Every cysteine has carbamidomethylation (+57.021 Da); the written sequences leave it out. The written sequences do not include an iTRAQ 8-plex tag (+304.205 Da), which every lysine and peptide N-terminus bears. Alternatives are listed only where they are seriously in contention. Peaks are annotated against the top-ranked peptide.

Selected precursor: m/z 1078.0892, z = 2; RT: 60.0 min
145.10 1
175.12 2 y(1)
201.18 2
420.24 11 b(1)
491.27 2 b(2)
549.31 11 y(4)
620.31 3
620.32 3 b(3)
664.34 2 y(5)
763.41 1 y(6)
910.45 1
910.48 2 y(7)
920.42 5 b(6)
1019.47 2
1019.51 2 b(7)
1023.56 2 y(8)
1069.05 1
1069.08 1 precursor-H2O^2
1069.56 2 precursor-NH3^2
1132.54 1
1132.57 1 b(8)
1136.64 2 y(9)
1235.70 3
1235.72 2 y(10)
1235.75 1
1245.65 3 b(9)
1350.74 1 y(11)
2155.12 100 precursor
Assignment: DAEGQDVLLFVDNIFR, probability 99%
PTMs: only the fixed ones
Elemental formula: C90[13C]7H151N24[15N]O30
Precursor mass error: +17.4 ppm
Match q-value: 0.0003

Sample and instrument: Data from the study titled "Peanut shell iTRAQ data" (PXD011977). Sample: Arachis hypogaea. Proteomic identification and quantitation of peanut shells under different treatment conditions. Samples were iTRAQ-labelled, pooled into two multiplexed sets, and each set was separated into high-pH reversed-phase fractions analysed by LC-MS/MS. The sample: run type: fraction series; material: shell; extract: high-pH reversed-phase peptide fraction; itraq channels: mixed treatment conditions. The enzyme used for digestion was trypsin. The peptides were measured on TripleTOF 5600.